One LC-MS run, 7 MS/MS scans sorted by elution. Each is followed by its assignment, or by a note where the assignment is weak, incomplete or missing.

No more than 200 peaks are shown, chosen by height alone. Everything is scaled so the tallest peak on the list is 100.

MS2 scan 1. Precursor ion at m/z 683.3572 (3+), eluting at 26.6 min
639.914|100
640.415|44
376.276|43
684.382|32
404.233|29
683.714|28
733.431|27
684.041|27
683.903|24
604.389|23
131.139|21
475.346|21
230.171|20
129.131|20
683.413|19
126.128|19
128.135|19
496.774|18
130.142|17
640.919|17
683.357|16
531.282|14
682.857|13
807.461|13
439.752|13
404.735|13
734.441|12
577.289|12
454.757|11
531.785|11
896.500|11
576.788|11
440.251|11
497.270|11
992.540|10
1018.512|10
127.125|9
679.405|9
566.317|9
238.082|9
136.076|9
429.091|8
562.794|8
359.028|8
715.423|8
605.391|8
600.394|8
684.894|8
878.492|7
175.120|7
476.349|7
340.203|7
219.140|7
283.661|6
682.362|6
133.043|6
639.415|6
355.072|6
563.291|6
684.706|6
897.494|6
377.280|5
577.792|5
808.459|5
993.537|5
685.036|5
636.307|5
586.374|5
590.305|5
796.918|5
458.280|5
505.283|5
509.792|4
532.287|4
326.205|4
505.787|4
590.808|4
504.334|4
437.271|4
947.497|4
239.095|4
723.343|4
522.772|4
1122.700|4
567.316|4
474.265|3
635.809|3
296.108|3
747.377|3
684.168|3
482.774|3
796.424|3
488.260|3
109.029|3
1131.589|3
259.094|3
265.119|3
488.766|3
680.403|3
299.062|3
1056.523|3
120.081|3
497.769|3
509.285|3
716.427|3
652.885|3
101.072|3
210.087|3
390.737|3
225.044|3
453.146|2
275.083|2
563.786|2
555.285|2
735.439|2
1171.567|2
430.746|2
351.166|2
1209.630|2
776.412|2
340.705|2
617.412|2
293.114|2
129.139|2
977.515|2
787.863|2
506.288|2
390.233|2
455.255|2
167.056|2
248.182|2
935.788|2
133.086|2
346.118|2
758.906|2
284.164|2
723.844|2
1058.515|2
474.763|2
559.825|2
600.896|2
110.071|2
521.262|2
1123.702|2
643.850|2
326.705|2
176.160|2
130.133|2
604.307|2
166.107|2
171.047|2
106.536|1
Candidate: unassigned

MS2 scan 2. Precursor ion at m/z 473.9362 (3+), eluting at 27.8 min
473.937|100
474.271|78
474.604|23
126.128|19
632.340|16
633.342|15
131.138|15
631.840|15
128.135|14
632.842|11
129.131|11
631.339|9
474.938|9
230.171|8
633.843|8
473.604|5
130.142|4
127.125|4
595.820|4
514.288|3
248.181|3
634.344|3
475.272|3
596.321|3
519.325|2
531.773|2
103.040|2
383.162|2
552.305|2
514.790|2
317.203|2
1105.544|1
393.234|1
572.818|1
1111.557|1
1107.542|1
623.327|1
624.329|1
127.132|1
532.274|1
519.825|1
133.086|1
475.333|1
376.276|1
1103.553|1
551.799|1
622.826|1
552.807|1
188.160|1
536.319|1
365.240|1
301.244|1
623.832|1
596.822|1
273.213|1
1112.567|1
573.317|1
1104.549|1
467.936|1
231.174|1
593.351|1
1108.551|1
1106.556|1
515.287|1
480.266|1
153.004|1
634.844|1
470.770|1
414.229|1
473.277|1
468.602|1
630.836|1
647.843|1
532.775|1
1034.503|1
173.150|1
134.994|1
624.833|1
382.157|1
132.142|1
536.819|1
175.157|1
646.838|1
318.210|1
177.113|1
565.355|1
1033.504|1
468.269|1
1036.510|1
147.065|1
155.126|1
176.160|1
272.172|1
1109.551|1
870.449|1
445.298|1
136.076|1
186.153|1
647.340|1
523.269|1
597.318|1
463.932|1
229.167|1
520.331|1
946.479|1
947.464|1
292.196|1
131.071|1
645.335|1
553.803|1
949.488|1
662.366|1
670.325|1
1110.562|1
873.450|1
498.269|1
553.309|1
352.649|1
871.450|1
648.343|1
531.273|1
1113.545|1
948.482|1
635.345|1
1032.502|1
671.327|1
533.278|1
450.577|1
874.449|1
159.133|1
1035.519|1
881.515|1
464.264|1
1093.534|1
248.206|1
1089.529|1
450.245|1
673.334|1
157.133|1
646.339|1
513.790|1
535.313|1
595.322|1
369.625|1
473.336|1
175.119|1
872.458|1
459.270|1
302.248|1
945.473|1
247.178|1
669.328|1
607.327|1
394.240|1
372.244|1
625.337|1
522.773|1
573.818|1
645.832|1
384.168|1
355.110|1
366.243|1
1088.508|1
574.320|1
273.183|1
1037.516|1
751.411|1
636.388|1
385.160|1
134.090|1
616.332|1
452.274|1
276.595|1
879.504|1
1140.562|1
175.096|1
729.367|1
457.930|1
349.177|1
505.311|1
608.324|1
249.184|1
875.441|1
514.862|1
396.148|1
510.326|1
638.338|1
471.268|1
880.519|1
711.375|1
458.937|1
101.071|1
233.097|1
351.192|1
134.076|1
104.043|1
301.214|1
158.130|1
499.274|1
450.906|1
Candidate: none found

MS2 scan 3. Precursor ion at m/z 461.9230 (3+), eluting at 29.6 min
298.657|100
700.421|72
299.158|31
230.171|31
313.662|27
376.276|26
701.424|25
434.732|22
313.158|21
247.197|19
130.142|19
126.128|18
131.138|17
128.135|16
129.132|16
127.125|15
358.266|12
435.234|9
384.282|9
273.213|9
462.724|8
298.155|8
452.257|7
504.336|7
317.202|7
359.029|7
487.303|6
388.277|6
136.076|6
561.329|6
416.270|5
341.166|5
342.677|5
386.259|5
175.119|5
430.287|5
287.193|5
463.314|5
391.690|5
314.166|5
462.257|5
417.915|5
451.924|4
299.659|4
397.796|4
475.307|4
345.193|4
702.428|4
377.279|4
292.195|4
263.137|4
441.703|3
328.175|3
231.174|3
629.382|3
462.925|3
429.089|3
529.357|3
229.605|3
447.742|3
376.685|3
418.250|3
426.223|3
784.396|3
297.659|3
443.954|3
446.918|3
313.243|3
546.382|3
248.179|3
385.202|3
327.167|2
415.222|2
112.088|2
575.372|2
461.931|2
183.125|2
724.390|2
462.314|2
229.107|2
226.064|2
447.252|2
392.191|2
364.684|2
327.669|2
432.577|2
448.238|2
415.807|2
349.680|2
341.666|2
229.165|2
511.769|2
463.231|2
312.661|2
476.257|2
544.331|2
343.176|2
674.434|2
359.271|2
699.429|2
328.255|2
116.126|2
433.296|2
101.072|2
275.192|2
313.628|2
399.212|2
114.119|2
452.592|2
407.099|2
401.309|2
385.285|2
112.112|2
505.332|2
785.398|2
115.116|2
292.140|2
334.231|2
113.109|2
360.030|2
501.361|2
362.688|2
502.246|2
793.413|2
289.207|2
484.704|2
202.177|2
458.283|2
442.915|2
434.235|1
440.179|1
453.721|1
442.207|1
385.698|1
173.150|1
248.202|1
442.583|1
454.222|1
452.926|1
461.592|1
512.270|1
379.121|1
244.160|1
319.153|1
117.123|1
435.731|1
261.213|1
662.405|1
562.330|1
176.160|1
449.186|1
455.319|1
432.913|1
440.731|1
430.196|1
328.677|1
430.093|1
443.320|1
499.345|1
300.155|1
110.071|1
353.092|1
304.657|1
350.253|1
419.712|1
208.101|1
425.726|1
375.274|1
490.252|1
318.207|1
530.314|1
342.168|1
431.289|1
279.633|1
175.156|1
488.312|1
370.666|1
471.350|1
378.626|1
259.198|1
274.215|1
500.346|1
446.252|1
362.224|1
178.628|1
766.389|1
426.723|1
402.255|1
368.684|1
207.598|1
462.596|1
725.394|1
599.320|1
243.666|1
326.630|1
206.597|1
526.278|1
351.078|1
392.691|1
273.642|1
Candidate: not identified

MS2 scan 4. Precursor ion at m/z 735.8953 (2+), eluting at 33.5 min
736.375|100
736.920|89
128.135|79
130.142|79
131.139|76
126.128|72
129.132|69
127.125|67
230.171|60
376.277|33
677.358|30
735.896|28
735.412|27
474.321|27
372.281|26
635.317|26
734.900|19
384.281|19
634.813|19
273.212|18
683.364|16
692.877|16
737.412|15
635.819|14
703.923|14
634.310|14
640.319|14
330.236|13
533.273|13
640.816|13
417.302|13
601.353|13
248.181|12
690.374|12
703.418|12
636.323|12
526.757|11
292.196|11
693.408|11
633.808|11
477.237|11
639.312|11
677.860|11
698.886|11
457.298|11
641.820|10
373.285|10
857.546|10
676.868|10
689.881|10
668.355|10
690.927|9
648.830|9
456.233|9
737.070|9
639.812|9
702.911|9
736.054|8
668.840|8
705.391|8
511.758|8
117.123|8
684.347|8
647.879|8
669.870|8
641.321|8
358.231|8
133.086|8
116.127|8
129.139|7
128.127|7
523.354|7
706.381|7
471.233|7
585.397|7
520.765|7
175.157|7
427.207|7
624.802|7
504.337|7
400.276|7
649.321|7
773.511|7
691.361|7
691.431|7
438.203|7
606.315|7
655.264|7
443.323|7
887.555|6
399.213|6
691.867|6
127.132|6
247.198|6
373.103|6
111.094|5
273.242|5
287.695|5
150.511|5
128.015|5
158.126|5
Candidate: no reliable match

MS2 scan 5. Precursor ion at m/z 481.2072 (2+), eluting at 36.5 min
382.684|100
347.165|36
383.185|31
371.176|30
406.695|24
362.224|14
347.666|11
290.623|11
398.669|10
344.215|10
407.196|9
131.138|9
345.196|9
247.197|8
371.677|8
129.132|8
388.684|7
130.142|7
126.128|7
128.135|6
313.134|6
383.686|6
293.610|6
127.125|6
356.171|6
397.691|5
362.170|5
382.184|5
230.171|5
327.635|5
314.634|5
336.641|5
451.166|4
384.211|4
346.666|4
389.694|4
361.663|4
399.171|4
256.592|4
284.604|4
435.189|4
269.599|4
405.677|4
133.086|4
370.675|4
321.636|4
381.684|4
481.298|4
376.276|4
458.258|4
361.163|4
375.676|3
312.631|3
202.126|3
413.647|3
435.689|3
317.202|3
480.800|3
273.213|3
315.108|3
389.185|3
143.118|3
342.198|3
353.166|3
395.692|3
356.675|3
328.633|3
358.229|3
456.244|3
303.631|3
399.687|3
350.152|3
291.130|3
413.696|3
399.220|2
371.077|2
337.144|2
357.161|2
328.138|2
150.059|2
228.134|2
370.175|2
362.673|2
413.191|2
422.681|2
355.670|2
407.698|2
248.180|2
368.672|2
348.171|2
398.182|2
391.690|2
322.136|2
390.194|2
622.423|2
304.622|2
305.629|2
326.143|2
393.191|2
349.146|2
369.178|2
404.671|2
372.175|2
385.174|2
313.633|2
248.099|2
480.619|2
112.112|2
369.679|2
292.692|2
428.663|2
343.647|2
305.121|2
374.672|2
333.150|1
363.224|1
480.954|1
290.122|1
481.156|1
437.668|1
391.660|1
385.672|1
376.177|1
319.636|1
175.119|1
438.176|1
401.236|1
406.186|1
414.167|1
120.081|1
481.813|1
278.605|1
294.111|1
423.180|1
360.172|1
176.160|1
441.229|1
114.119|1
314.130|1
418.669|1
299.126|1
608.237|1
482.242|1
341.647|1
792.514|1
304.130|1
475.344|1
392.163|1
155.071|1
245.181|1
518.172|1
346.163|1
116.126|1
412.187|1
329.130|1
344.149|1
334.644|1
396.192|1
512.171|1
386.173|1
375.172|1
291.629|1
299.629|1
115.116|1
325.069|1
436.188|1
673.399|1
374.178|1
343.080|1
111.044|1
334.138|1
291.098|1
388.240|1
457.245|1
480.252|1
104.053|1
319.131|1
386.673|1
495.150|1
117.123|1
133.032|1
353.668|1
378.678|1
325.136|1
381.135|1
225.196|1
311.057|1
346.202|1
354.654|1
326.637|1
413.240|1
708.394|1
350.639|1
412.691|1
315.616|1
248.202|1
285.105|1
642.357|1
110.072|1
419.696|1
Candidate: no peptide assigned

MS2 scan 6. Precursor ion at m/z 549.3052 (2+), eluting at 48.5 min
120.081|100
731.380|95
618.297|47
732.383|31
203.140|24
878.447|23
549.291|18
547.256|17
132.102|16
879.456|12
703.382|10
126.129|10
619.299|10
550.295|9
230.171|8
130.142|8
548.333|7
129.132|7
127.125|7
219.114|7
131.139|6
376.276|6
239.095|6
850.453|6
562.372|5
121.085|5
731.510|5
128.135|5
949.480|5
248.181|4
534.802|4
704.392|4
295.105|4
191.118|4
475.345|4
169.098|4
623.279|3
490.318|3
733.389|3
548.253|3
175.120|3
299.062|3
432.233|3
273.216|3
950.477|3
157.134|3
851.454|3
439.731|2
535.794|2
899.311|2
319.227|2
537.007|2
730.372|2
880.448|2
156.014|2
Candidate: no reliable match

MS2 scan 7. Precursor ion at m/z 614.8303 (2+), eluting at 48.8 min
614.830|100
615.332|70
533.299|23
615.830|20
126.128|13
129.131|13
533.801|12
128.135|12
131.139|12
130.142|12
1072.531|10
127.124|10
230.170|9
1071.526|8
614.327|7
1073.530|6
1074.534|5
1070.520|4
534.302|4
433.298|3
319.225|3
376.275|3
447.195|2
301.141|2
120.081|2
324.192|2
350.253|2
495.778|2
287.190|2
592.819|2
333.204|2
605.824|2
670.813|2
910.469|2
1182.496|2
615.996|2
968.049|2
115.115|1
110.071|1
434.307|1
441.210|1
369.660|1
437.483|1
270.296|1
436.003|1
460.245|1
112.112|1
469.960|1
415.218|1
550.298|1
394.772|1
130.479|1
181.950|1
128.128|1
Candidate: unassigned

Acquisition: This sample is of Mus musculus origin. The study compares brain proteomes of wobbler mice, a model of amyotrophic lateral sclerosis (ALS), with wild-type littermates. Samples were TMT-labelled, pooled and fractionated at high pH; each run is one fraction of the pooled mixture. The sample: material: brain; tmt mix: wobbler and wild type; fraction: 5. Proteins were digested with trypsin. MS instrument: Q Exactive.